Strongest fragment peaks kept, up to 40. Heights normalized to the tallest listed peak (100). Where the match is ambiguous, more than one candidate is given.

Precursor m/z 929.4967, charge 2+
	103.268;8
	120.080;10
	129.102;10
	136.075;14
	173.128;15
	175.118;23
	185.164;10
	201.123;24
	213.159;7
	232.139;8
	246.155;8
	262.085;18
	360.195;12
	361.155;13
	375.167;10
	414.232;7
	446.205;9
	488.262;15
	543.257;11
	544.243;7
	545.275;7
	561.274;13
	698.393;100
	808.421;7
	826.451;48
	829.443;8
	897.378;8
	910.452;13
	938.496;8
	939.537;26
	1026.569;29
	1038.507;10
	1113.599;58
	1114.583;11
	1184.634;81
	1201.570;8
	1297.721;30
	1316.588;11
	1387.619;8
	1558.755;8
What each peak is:
- 175.118: y1
- 246.155: y2
- 360.195: y3
- 488.262: y4
- 698.393: y6
- 826.451: y7
- 939.537: y8
- 1026.569: y9
- 1113.599: y10
- 1184.634: y11
- 1297.721: y12
- 829.443: y15^2
- 201.123: b2
- 414.232: b4
- 561.274: b5
- 543.257: b5-H2O
- 544.243: b5-NH3
- 173.128: a2
- 262.085: internal-NM[Oxidation]
- 361.155: internal-VNM[Oxidation]
- 375.167: internal-NM[Oxidation]I
- 446.205: internal-NM[Oxidation]IA
Sequence: TVVNM[Oxidation]IASSIQPIQNAR, very high
Chemical formula: C78H136N24O26S
Explained intensity: 77%
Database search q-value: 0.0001
Precursor neutral mass: 1856.979 Da

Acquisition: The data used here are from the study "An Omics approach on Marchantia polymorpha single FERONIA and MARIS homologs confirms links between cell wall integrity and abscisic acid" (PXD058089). Sample origin: Marchantia polymorpha. Sample conditions: run type: fraction series; material: thallus with rhizoids; pooled conditions: Tak-1, Tak-2, Mpfer-1, Mpmri-1; extract: strong cation exchange fractionation; fraction: SCX fraction 6. Enzyme: trypsin. Fragmentation was carried out by HCD, with Q Exactive Plus as the instrument.